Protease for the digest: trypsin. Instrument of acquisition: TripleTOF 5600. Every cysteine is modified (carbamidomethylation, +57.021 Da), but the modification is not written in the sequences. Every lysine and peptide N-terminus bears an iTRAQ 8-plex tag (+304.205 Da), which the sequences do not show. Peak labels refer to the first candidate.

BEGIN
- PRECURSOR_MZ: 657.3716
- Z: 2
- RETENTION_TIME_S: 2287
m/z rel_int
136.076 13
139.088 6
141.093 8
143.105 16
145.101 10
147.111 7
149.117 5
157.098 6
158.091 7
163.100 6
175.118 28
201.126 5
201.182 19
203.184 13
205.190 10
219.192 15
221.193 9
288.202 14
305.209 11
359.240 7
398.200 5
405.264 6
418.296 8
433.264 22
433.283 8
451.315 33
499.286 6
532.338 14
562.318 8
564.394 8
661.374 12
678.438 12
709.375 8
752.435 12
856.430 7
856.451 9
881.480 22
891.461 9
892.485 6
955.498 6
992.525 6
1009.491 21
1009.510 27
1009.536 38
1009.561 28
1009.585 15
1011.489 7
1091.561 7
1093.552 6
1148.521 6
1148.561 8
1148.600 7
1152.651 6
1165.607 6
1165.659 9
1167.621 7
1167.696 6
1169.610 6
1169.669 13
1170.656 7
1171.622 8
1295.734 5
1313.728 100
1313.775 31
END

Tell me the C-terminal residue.
Arginine, written R.

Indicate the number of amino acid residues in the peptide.
A total of 8 residues.

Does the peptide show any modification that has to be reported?
No modification to report.

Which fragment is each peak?
y1-NH3 at 158.091; y1 at 175.118; y2 at 288.202; whole tag at 305.209; y3 at 359.240; b1 at 433.264; b2 at 562.318; b3 at 709.375; y6 at 752.435; b4 at 856.451; y7 at 881.480; b5 at 955.498; b6-NH3 at 1009.536

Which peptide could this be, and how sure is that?
QEFFVALR
Chance of being right: 99%